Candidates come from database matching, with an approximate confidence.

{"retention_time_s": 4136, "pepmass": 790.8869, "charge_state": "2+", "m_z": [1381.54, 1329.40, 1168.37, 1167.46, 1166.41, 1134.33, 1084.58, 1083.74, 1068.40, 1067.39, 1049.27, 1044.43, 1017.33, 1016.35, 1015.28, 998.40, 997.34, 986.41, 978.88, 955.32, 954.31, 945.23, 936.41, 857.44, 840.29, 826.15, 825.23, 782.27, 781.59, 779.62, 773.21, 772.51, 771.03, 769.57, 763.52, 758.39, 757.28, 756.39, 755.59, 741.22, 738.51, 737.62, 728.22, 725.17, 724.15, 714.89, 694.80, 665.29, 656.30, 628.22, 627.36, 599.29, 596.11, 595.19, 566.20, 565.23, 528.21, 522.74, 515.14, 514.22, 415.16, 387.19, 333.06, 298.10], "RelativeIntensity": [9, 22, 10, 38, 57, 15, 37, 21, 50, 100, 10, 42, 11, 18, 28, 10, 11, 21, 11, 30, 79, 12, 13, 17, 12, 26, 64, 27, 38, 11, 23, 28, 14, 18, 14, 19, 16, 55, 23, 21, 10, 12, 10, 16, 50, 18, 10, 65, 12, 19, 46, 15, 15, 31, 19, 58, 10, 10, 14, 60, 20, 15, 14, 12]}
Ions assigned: y3 (333.06), y5 (595.19), y6 (724.15), y7 (825.23), y8 (954.31), y9 (1067.39), y10 (1166.41), y13(2+) (741.22), b4 (415.16), b5 (514.22), b6 (627.36), b7 (756.39), b8 (857.44), b9 (986.41), b3-H2O (298.10), a4 (387.19), a6 (599.29), precursor-H2O(2+) (781.59), b5 iso1 (515.14), y5 iso1 (596.11), b6 iso1 (628.22), y6 iso1 (725.17), b7 iso1 (757.28), y7 iso1 (826.15), y8 iso1 (955.32), y9 iso1 (1068.40), y10 iso1 (1167.46)
Possible peptides:
1. VTDVVLETEFDGEK: secure
PTMs: none; Error: -1.6 ppm; Backbone bonds with an ion: 8 of 13; Residues the ladder does not order: T2-V4, F10-D11, G12-K14

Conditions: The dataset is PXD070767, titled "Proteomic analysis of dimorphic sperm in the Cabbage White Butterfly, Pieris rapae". Sample source (organism): Pieris rapae rapae. Conditions of this sample: health: wild-caught adult male. The peptides result from digestion with trypsin. Instrument: Orbitrap Fusion Lumos, CID. Low-resolution MS/MS; allow 0.5 m/z on fragment masses.